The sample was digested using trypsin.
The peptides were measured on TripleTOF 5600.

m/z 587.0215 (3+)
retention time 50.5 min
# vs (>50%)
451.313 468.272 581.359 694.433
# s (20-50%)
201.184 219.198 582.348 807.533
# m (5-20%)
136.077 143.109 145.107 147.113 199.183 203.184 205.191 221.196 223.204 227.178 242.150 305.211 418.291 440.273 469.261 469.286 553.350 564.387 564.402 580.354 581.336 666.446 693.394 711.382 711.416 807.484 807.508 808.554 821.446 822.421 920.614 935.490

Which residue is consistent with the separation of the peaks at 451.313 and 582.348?
Peak-to-peak difference 131.035; matches methionine (M), residue mass 131.040.

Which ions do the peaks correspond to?
b3 (694.433); b2 (581.359); y1 (451.313); b1 (468.272); y2 (582.348); b4 (807.533); y7-NH3^2+ (581.336); intact tag (305.211); y3 (711.382); a1 (440.273); a2 (553.350); y4-NH3 (822.421); a3 (666.446); y4-H2O (821.446); Imm-Y (136.077); b5 (920.614); internal-LQ (242.150); y3-H2O (693.394)

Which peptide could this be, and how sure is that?
  [+304.2054]-YLILLQEMK[+304.2054] (0.99)

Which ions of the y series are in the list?
y1, y2 and y3.

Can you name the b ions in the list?
b1, b2, b3, b4 and b5.

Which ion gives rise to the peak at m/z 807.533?
m/z: 807.533 | Ion: b4 | Description: the first 4 residues (YLIL), charge 1+

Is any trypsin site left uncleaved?
Count: 0.